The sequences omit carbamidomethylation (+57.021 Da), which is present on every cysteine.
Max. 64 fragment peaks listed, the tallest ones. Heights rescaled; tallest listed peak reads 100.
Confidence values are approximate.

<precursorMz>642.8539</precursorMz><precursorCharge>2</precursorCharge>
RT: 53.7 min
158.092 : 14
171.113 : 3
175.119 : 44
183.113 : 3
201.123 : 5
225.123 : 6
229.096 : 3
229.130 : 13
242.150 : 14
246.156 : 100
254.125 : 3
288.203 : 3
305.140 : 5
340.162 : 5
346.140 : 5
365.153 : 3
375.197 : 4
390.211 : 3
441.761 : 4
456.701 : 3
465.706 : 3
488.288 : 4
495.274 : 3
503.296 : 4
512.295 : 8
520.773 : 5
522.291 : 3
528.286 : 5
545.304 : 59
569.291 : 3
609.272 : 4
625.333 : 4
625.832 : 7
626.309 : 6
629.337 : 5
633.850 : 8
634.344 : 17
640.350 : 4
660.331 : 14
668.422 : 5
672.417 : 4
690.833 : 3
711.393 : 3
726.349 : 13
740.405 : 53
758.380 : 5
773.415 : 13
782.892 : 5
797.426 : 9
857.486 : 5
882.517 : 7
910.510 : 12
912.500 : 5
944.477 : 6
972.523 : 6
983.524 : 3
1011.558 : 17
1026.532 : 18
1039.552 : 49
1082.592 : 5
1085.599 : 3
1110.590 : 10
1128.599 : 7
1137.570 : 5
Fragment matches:
m/z 175.119: y1 +R
m/z 246.156: y2 +A
m/z 375.197: y3 +E
m/z 545.304: y5 +GL
m/z 660.331: y6 +D
m/z 773.415: y7 +L
m/z 242.150: b2 +LQ
m/z 512.295: b4 +NR
m/z 740.405: b6 +LD
m/z 797.426: b7 +G
m/z 910.510: b8 +L
m/z 1039.552: b9 +E
m/z 1110.590: b10 +A
m/z 158.092: y1-NH3
m/z 229.130: y2-NH3
m/z 1026.532: y9-NH3
m/z 225.123: b2-NH3
m/z 390.211: b7-H2O++
m/z 882.517: a8
m/z 1011.558: a9
m/z 1082.592: a10
m/z 633.850: p-H2O++
m/z 634.344: p-NH3++
m/z 171.113: internal-GL
Peptide call: LQNRLDGLEAR
Certainty: very high, 99%
Mods: none
Molecular formula: C53H93N19O18
Calculated mass: 1283.6946 Da
Intensity explained: 74%
Organism: Ruegeria pomeroyi
Observed mass: 1283.693 Da

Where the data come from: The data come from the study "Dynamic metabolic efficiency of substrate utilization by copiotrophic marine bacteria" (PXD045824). Species in the dataset: Alteromonas macleodii and Ruegeria pomeroyi DSS-3. Experimental condition: strain: DSS-3; material: cells; medium: glucose + acetate. Protease: trypsin. Tandem mass spectra were obtained on Orbitrap Fusion.